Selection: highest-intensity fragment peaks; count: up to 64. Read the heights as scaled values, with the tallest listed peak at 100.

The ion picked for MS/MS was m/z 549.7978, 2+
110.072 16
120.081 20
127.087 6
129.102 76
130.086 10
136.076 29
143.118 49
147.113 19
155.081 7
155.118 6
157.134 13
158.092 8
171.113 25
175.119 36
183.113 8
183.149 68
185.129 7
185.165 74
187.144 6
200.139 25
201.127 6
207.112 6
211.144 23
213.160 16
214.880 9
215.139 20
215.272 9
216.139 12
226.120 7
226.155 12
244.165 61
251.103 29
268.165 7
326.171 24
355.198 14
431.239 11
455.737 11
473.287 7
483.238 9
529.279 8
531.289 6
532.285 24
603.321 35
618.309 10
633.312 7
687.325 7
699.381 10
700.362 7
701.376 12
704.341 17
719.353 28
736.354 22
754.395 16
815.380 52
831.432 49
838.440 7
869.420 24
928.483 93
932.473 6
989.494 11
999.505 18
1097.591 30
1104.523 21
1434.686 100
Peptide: GLPLDATQGAR
P(correct): 0.99
Modified residues: none | Formula: C46H79N15O16 | Calculated mass: 1097.5829 Da | Precursor mass error: -1.7 ppm | Bond coverage: 6 of 10 | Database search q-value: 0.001 | Taxon: Brachypodium distachyon | Observed mass: 1097.581 Da
Peak annotations:
- y9, 928.483
- a2, 143.118
- y8, 831.432
- y1, 175.119
- y6, 603.321
- b2, 171.113
- int. PLD, 326.171
- y5, 532.285
- y9-H2O++, 455.737
- y4, 431.239
- y1-NH3, 158.092
- b3, 268.165

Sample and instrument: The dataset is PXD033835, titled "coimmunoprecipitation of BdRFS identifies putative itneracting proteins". The sample analysed here came from Brachypodium distachyon. The sample: material: leaf; health: healthy; extract: co-immunoprecipitation eluate, in-gel trypsin digest. Digestion protease: trypsin. The spectra were recorded on Q Exactive HF. Where isotope peaks gave a fragment's charge, it was converted to its singly charged m/z.